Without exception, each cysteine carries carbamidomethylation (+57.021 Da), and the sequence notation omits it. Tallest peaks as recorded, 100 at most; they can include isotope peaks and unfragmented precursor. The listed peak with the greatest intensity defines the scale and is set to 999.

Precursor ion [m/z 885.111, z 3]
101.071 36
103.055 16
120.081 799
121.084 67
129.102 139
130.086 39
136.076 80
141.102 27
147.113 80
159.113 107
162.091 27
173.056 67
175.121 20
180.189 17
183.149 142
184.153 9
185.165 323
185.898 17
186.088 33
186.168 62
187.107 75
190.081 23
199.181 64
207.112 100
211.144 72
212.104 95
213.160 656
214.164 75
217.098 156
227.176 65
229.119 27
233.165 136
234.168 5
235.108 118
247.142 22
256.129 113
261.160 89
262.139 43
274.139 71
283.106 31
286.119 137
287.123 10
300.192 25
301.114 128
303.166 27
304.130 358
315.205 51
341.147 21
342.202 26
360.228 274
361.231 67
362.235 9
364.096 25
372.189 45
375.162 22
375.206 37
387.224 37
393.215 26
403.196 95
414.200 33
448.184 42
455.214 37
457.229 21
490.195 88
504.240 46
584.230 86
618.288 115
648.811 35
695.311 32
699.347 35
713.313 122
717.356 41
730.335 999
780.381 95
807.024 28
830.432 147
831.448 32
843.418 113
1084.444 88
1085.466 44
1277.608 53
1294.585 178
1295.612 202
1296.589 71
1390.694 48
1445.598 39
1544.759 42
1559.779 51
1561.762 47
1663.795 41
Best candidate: FSSVLIDGQFPNYDKVIPENQDK
How sure: 90%
Mods: none; Matched intensity: 73%; Cleavages seen: 7 of 22; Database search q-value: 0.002; Source protein: Beta sliding clamp (dnaN, A0A0B7GV75); Residues: 232-254; Precursor neutral mass: 2652.311 Da
Peak annotations: imm Q (101.071); imm F (120.081); imm F 13C (121.084); y1-H2O (129.102); y1-NH3 (130.086); imm Y (136.076); y1 (147.113); SV-CO internal (159.113); DG internal (173.056); IP-CO internal (183.149); IP-CO internal 13C (184.153); VL-CO internal (185.165); GQ internal (186.088); VL-CO internal 13C (186.168); SV internal (187.107); LI-CO internal (199.181); a2 (207.112); IP internal (211.144); PN internal (212.104); VL internal (213.160); VL internal 13C (214.164); b2-H2O (217.098); LI internal (227.176); ID internal (229.119); b2 (235.108); SSV-H2O internal (256.129); y2 (262.139); SSV internal (274.139); SVL internal (300.192); DGQ internal (301.114); b3-H2O (304.130); PEN internal (341.147); LID internal (342.202); y3-H2O (372.189); SSVL internal (387.224); b4-H2O (403.196); IDGQ internal (414.200); DGQF internal (448.184); PNYD internal (490.195); y4 (504.240); PENQD internal (584.230); PNYDK internal (618.288); y6-NH3 (713.313); PNYDKV internal (717.356); y6 (730.335); y13++ (780.381); y7 (843.418); y13 (1559.779)

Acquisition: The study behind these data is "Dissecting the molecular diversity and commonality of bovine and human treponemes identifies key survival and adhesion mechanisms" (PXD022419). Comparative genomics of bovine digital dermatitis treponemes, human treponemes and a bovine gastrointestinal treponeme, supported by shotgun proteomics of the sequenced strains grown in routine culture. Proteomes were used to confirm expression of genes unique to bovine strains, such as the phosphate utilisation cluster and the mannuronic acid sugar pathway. Sample conditions: material: cell pellet. The protease here was trypsin. The instrument in this experiment was Q Exactive.